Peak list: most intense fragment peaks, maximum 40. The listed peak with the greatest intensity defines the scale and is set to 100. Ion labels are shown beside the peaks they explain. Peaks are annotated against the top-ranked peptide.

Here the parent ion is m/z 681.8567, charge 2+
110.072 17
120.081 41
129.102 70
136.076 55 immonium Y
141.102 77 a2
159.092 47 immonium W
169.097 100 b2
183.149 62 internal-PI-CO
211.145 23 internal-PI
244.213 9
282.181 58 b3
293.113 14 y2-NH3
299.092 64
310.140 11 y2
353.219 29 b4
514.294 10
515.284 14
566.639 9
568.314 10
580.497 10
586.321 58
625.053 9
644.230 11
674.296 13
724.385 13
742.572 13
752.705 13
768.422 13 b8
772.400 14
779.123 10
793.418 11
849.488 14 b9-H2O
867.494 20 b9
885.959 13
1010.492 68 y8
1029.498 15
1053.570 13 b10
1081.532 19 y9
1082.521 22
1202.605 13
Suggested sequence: APIAGETKVWQY - very strong
Mods: none
Share of listed intensity explained: 56%
Cleavages seen: 6 of 11
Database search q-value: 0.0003
Protein: Nucleolar GTP-binding protein 2 (GNL2, Q13823)
Location: 339-350
Measured neutral mass: 1361.699 Da
Order not fixed by the main ion series: A1-P2, G5-K8, Q11-Y12

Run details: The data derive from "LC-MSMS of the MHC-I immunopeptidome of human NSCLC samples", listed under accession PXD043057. The sample originates from Homo sapiens. Conditions of this sample: material: lung tumor tissue; clinical group: non-small cell lung carcinoma; extract: MHC class I immunoprecipitation (W6/32), eluted peptides. No protease was used to prepare these peptides. The mass spectrometer used for acquisition was orbitrap.